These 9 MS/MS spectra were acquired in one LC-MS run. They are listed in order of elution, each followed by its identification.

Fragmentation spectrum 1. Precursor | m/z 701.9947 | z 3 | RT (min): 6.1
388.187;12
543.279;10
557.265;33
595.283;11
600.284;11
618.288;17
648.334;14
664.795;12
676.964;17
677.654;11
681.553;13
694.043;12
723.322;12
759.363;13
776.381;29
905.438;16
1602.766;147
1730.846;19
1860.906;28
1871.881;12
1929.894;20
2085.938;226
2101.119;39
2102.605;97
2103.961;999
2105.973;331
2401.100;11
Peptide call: EDEKPAAKENSEGAGAKASSAG
ID confidence: 0.90
Other candidates: -
Modifications: none
Explained intensity: 13%
Fragment matches: y(8)+ 648.334; y(10)+ 776.381; y(11)+ 905.438; y(14)++ 618.288; y(18)+ 1602.766; y(19)+ 1730.846; b(11)++ 600.284; b(12)++ 664.795; y(10)-NH3+ 759.363; b(7)-H2O+ 723.322

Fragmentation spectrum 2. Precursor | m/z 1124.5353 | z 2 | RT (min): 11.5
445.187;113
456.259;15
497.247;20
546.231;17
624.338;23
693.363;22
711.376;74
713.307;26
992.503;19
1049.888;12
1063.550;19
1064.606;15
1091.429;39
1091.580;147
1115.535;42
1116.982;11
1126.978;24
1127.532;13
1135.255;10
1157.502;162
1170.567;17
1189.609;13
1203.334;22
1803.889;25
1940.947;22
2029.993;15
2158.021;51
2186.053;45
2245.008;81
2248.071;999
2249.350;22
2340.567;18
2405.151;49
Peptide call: ALDRPASPPSVPGGSQQGTPEEA
ID confidence: 0.90
Other candidates: -
Modifications: none
Explained intensity: 77%
Fragment matches: y(4)+ 445.187; y(5)+ 546.231; y(12)+ 1157.502; b(4)+ 456.259; b(6)+ 624.338; b(7)+ 711.376; b(10)+ 992.503; b(11)+ 1091.580; b(19)+ 1803.889; b(21)+ 2029.993; y(7)-H2O+ 713.307; b(7)-H2O+ 693.363; parent-H2O++ 1115.535; parent+ 2248.071

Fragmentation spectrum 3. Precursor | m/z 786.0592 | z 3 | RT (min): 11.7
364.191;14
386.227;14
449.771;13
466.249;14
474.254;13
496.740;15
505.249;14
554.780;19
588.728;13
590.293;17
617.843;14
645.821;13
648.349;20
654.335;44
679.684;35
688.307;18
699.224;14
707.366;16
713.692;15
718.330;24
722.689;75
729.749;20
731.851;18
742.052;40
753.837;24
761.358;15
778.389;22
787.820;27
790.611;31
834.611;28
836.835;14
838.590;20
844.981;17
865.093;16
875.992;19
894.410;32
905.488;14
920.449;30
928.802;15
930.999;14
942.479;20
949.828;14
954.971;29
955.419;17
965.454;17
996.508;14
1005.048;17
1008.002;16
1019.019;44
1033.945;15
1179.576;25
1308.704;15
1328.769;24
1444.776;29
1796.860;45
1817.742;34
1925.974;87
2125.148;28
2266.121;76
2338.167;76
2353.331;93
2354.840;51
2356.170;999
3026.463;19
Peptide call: FSREKMDLTAKELTEEKETA
ID confidence: 0.90
Other candidates: -
Modifications: none
Explained intensity: 49%
Fragment matches: y(8)+ 920.449; b(5)+ 648.349; b(7)+ 894.410; b(9)++ 554.780; b(10)+ 1179.576; b(10)++ 590.293; b(11)++ 654.335; b(16)++ 954.971; b(17)++ 1019.019; y(6)-H2O+ 688.307; b(11)-NH3++ 645.821; parent+ 2356.170

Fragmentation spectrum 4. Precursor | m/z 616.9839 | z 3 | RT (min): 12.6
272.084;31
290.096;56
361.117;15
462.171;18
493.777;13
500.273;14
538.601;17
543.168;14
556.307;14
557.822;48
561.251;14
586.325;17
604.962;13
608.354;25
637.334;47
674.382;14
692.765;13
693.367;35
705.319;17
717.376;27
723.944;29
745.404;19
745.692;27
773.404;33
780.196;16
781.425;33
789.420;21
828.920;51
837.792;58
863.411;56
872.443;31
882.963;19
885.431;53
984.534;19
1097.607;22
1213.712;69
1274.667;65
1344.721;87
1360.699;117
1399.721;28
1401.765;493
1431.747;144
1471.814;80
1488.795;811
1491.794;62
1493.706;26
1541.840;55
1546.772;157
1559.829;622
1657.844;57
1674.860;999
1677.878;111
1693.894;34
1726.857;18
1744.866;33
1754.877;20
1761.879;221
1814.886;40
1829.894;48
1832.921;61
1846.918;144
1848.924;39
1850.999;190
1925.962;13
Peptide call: SSDASGMVIVWRREQK
ID confidence: 0.90
Other candidates: -
Modifications: none
Explained intensity: 62%
Fragment matches: y(8)++ 557.822; y(9)+ 1213.712; y(11)+ 1401.765; y(12)+ 1488.795; y(13)+ 1559.829; y(14)+ 1674.860; y(15)+ 1761.879; b(3)+ 290.096; y(7)-NH3+ 984.534; y(8)-NH3+ 1097.607; y(14)-NH3+ 1657.844; y(14)-H2O++ 828.920; y(15)-NH3+ 1744.866; y(15)-H2O++ 872.443; b(3)-H2O+ 272.084; parent+ 1848.924

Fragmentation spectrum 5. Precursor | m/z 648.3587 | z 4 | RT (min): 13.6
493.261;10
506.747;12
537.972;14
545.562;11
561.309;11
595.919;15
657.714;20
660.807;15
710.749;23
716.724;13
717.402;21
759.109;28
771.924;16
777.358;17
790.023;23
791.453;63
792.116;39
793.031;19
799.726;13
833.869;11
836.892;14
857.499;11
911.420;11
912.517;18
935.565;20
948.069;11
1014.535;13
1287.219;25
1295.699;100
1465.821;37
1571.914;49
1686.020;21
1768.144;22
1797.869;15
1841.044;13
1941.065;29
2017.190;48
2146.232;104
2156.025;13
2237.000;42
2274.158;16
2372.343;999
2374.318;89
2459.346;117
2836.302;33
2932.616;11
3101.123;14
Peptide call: MSPEEFGKLALWKRNELKKKAS
ID confidence: 0.90
Other candidates: -
Modifications: none
Explained intensity: 67%
Fragment matches: y(13)+ 1571.914; y(16)++ 935.565; y(17)+ 2017.190; y(18)+ 2146.232; y(19)+++ 759.109; y(20)+ 2372.343; y(20)+++ 791.453; y(21)+ 2459.346; parent++ 1295.699

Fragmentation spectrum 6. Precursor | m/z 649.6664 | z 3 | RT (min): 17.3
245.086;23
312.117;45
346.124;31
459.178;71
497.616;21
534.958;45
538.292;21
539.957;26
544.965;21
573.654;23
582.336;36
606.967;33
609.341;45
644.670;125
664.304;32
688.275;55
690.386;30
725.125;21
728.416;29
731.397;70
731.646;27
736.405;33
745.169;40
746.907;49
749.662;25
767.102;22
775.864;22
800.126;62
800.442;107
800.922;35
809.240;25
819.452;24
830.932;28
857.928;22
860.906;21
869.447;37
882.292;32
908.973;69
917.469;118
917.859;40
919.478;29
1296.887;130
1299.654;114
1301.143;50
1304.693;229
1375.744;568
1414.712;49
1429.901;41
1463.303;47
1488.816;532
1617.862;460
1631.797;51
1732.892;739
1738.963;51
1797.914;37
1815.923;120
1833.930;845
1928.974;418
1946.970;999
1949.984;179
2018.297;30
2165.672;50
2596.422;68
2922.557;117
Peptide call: (+42.01)-ATDELASKLSRRLQMEG
ID confidence: 0.90
Other candidates: -
Modifications: acetylation on the N-terminus
Explained intensity: 67%
Fragment matches: y(10)++ 609.341; y(11)+ 1304.693; y(12)+ 1375.744; y(13)+ 1488.816; y(14)+ 1617.862; y(14)+++ 539.957; y(15)+ 1732.892; y(16)+ 1833.930; y(16)++ 917.469; b(4)+ 459.178; y(13)-NH3++ 736.405; y(14)-H2O++ 800.442; y(14)-NH3++ 800.922; y(15)-H2O++ 857.928; y(16)-H2O+ 1815.923; y(16)-NH3++ 908.973; b(3)-H2O+ 312.117; parent+ 1946.970; int(TDE) 346.124

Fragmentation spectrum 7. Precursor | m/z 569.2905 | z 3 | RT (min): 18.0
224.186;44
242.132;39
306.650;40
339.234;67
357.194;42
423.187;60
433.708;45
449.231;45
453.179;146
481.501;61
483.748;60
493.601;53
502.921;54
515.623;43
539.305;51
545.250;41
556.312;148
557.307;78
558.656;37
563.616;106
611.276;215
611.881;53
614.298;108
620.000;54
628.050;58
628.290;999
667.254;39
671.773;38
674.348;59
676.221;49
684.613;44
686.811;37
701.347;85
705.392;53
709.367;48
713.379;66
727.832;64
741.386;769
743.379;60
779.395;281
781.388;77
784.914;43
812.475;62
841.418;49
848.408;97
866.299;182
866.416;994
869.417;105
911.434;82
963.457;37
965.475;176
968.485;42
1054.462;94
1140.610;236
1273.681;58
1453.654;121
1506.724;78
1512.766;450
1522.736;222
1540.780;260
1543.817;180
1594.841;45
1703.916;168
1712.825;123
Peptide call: QLRDDIVSGRLPCSF
ID confidence: 0.90
Other candidates: -
Modifications: none
Explained intensity: 40%
Fragment matches: y(4)+ 453.179; y(7)+ 779.395; y(8)+ 866.416; y(8)++ 433.708; y(9)+ 965.475; b(6)+ 741.386; b(10)+ 1140.610; b(14)+ 1540.780; y(8)-H2O+ 848.408; b(5)-NH3+ 611.276; b(9)-H2O++ 483.748; parent-NH3+++ 563.616

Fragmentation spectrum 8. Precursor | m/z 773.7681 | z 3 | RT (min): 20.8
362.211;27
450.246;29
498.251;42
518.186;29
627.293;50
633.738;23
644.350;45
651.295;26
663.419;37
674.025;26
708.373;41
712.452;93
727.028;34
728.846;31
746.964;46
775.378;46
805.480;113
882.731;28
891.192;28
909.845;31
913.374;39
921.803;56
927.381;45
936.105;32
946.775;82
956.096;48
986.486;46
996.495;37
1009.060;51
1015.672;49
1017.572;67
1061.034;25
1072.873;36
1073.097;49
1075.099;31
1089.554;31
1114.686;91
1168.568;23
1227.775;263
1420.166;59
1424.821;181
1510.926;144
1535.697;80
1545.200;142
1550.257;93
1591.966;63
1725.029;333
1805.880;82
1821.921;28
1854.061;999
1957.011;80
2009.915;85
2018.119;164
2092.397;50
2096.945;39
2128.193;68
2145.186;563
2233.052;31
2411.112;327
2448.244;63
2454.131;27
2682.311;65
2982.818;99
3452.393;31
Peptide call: VLLKEYRVILPVSVDEYQVG
ID confidence: 0.90
Other candidates: -
Modifications: none
Explained intensity: 47%
Fragment matches: b(9)+ 1114.686; b(10)+ 1227.775; b(12)++ 712.452; b(13)+ 1510.926; b(15)+ 1725.029; b(16)+ 1854.061; b(17)++ 1009.060; b(18)+ 2145.186; b(18)++ 1073.097; b(13)-H2O++ 746.964; int(PVSVD) 498.251; int(PVSVDE) 627.293

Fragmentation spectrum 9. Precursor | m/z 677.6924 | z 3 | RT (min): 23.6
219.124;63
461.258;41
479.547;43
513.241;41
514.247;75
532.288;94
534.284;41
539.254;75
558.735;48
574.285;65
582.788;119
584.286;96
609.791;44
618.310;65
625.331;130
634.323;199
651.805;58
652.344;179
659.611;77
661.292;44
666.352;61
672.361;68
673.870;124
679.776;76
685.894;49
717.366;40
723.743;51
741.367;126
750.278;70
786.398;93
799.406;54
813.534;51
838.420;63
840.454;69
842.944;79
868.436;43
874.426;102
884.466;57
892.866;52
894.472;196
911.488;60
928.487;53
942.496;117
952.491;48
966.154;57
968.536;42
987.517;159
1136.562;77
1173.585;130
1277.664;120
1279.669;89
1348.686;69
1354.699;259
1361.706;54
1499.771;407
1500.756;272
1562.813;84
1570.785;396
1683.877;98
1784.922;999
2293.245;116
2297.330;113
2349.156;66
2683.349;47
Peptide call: FVTLAPTQWLDGKHTIFG
ID confidence: 0.90
Other candidates: -
Modifications: none
Explained intensity: 39%
Fragment matches: y(5)+ 574.285; y(8)+ 874.426; y(9)+ 987.517; y(10)+ 1173.585; y(13)+ 1499.771; y(14)+ 1570.785; y(15)+ 1683.877; y(16)+ 1784.922; y(17)++ 942.496; y(13)-H2O++ 741.367; y(16)-NH3++ 884.466; b(8)-H2O+ 840.454; int(PTQW) 513.241

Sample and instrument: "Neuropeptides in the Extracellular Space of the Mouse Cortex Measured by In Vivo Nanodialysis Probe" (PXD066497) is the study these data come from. The sample was prepared from Mus musculus. Dialysate: collected in capillaries, C18 ZipTip cleanup. Tissue: three-step extraction (water, acidified acetone, 0.25% formic acid). nanoElute C18 column (75 µm x 150 mm), 0.1% formic acid/acetonitrile gradient, timsTOF Pro, DDA-PASEF or PRM-PASEF. Note that the peptides were measured with no protease digestion. MS used: timsTOF Pro.